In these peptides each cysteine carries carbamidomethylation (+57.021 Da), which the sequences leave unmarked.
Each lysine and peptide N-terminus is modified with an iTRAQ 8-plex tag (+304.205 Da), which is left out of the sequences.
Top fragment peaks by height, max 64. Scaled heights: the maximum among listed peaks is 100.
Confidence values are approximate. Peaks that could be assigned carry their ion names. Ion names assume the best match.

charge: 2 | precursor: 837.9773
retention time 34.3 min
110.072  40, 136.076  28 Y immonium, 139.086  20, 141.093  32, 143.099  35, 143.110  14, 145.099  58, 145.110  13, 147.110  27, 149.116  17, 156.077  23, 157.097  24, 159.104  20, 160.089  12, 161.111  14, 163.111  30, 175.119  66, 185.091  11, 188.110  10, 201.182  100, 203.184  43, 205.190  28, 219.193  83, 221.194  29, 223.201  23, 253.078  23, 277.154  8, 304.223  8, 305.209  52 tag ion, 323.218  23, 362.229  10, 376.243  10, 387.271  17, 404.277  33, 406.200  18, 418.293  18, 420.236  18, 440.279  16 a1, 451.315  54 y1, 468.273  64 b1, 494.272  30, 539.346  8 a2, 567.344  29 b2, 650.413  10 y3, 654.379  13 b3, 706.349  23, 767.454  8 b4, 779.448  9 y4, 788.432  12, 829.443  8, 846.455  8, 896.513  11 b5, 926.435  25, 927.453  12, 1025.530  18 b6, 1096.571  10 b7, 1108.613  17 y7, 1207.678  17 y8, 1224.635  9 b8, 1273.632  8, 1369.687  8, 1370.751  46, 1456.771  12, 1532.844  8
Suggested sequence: YVSLEEAQK
Confidence: near certain
Mods: only the fixed ones
Chemical formula: C61[13C]14H123N17[15N]2O23
Precursor mass error: -2.9 ppm
Backbone bonds with an ion: 8 of 8
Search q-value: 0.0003
Protein's organism: Penaeus vannamei
Measured neutral mass: 1673.940 Da

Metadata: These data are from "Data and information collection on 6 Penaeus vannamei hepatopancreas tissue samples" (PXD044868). organism=Penaeus vannamei. Recorded for this sample: material: hepatopancreas; treatment: white spot syndrome virus infection; time: 12 h post infection. Proteolysis was carried out with trypsin. MS/MS acquired on Q Exactive HF.